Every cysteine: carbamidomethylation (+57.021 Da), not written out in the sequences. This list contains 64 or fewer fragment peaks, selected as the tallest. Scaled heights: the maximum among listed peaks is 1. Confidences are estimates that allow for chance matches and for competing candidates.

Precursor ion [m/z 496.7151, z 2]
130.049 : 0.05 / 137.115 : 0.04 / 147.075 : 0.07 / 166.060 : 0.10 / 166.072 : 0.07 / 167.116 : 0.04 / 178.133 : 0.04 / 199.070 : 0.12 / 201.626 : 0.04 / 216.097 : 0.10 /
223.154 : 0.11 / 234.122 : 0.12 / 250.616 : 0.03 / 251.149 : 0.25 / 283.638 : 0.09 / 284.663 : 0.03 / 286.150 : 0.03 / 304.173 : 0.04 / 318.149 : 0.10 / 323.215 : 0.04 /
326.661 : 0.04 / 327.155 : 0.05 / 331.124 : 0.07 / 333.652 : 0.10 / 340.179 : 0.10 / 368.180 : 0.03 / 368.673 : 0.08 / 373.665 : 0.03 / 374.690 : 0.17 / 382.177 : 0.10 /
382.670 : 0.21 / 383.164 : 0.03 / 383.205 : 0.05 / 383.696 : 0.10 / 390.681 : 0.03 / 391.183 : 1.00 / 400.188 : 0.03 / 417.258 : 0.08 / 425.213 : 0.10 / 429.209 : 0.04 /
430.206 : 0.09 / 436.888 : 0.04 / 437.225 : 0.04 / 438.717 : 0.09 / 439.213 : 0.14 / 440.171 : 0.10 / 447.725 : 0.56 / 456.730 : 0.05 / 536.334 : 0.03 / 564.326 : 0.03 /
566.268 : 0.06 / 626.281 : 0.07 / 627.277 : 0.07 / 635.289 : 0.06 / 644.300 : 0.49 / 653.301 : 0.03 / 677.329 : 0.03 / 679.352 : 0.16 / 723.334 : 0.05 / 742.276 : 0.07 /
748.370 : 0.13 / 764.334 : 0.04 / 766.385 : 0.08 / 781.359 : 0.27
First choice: LHR(+10.01)FDS(+79.97)Q (0.99)
PTMs: a heavy SILAC label on R3 and phosphorylation on S6
Formula: C33[13C]6H60N9[15N]4O15P
Calculated monoisotopic mass: 991.4152 Da
From protein: Rhomboid-related protein 4 (RHBDD1, Q8TEB9)
Position in protein: 309-315
Species: Homo sapiens
Residues whose order the peaks leave open: none
What each peak is: y1-NH3+ (130.049), y1+ (147.075), y2-H3PO4+ (216.097), a2+ (223.154), b2+ (251.149), internal HR(+10.01) (304.173), y3-H3PO4+ (331.124), b5++ (340.179), b6-H3PO4++ (374.690), y6-H3PO4++ (391.183), b3+ (417.258), internal R(+10.01)FD (429.209), y6++ (440.171), precursor-H3PO4++ (447.725), a4+ (536.334), b4+ (564.326), internal HR(+10.01)FD (566.268), y5-H3PO4+ (644.300), b5+ (679.352), y5+ (742.276), b6-H3PO4+ (748.370), y6-H3PO4+ (781.359)

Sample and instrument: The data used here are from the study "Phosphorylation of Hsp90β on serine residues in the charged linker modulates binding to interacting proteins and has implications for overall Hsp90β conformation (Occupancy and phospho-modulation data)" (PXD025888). Taxonomy: Homo sapiens. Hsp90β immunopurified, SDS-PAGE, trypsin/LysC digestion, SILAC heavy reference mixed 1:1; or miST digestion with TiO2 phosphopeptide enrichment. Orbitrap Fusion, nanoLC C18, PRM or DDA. The mass spectrometer was Orbitrap Fusion.